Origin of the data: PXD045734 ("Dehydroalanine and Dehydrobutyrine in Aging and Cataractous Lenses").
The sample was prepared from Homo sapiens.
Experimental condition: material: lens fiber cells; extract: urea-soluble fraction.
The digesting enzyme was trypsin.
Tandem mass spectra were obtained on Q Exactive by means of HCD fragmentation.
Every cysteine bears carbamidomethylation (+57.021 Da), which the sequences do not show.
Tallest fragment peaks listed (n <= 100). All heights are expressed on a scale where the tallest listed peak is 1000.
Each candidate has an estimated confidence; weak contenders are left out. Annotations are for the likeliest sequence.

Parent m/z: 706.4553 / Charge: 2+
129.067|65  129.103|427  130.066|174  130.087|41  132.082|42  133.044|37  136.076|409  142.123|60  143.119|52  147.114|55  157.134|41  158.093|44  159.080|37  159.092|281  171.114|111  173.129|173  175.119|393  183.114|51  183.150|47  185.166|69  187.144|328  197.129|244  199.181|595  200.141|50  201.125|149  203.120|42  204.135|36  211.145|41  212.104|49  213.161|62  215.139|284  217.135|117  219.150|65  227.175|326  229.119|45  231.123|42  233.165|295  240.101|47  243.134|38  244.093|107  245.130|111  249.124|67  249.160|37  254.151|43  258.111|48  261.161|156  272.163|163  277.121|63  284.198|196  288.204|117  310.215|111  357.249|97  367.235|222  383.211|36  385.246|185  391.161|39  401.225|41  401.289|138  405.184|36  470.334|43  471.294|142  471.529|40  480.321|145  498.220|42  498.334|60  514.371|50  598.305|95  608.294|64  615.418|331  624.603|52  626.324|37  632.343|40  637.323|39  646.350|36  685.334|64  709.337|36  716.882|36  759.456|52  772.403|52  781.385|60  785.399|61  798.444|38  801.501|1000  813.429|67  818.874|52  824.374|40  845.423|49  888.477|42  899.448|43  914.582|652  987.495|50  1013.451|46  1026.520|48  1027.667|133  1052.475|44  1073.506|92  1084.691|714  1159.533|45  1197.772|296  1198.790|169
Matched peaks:
143.119  internal-LG-CO
158.093  y1-NH3
159.092  imm(W)
171.114  internal-LG
175.119  y1
187.144  a2
197.129  b2-H2O
199.181  internal-LI-CO
215.139  b2
227.175  internal-LI
254.151  internal-TLG-H2O
272.163  internal-TLG
284.198  internal-LGL
288.204  y2
310.215  b3-H2O
357.249  a4
367.235  b4-H2O
385.246  b4
401.289  y3
470.334  a5
480.321  b5-H2O
498.334  b5
514.371  y4
615.418  y5
801.501  y6
914.582  y7
1027.667  y8
1084.691  y9
1197.772  y10
Peptide call: LTLGLIWTIILR (0.99)
PTMs: none
Elemental formula: C69H118N16O15
Intensity explained: 58%
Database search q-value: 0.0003
Source protein: Spectrin beta chain, non-erythrocytic 1 (SPTBN1, Q01082)
Protein's organism: Homo sapiens
Measured neutral mass: 1410.896 Da